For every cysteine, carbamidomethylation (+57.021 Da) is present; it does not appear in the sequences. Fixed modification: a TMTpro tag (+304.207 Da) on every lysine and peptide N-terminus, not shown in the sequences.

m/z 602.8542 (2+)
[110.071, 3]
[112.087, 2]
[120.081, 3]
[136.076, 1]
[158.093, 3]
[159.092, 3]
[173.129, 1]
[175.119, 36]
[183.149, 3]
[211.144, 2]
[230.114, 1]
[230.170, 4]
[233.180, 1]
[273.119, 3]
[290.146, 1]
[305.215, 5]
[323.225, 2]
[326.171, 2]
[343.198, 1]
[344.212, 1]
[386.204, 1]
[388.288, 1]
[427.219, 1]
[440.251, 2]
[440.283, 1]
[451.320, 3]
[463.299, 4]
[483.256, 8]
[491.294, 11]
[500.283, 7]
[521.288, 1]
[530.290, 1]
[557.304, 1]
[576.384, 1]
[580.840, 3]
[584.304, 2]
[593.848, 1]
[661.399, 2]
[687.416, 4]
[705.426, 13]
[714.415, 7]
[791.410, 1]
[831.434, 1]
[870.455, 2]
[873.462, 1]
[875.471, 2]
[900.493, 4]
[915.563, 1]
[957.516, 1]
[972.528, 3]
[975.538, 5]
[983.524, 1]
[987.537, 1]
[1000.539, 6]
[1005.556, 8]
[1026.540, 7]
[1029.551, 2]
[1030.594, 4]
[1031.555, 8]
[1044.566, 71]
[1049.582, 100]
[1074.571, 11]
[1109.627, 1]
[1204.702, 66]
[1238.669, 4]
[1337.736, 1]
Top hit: WITPLDR (85%)
Modifications: only the fixed ones | Chemical formula: C50[13C]7H90N12[15N]2O14 | Theoretical neutral mass: 1203.6936 Da | Mass error: +0.2 ppm | Share of listed intensity explained: 40%
Explained peaks:
  175.119 y1
  290.146 y2
  500.283 y4
  714.415 y6
  491.294 b1
  705.426 b3
  915.563 b5
  1030.594 b6
  158.093 y1-NH3
  273.119 y2-NH3
  386.204 y3-NH3
  483.256 y4-NH3
  584.304 y5-NH3
  687.416 b3-H2O
  463.299 a1
  576.384 a2
  593.848 parent-H2O++
  1204.702 parent
  326.171 int(PLD)
  427.219 int(TPLD)
  112.087 R-NH3 immonium
  159.092 W immonium
  305.215 cleaved tag

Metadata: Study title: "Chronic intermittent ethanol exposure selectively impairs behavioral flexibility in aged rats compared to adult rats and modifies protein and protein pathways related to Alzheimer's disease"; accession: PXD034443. Source organism: Rattus norvegicus. Sample details: material: hippocampus; time: young adult (8 weeks old at start); tmt mix: ethanol gavage and water gavage rats; fraction: 11. Protease: trypsin. Acquired on Q Exactive HF.